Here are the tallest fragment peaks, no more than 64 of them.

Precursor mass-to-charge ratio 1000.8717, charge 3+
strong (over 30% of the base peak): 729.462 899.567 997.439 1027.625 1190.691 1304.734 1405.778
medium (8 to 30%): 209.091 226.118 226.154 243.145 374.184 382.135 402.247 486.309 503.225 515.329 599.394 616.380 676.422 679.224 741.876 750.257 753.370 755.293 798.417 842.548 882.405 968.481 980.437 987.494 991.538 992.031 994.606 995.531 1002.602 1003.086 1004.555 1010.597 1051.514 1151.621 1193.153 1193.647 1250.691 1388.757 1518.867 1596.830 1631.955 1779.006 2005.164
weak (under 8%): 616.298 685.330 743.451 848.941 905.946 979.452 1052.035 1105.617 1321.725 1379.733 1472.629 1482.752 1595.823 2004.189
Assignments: [(226.118, "b2-NH3+"), (226.154, "internal PK"), (243.145, "b2+"), (374.184, "b3+"), (382.135, "internal HED"), (402.247, "y3+"), (486.309, "internal PKFL"), (503.225, "b4+"), (515.329, "y4+"), (599.394, "internal PKFLI"), (616.380, "y5+"), (685.330, "b11++"), (729.462, "y6+"), (741.876, "b12++"), (753.370, "b6+"), (798.417, "b13++"), (842.548, "y7+"), (848.941, "b14++"), (882.405, "b7+"), (899.567, "y8+"), (987.494, "b16++"), (997.439, "b8+"), (1010.597, "y9-NH3+"), (1027.625, "y9+"), (1051.514, "b17++"), (1190.691, "y10+"), (1193.153, "y20++"), (1193.647, "y20++ iso1"), (1304.734, "y11+"), (1379.733, "y23++"), (1388.757, "y12-NH3+"), (1405.778, "y12+"), (1482.752, "b12+"), (1518.867, "y13+"), (1595.823, "b13+"), (1596.830, "b13+ iso1"), (1631.955, "y14+"), (1779.006, "y15+"), (2004.189, "y17+")]
Suggested sequence: NKMEIHEDPKFLITNYQGILTLNIR, 0.99
Theoretical neutral mass: 2999.5903 Da | Backbone bonds with an ion: 20 of 24 | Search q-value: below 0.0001 | Species: Mus musculus

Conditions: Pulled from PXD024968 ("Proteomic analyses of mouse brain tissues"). Sample from Mus musculus. Peptides were produced with trypsin as the protease. The spectra come from Q Exactive HF, and fragmentation was by HCD.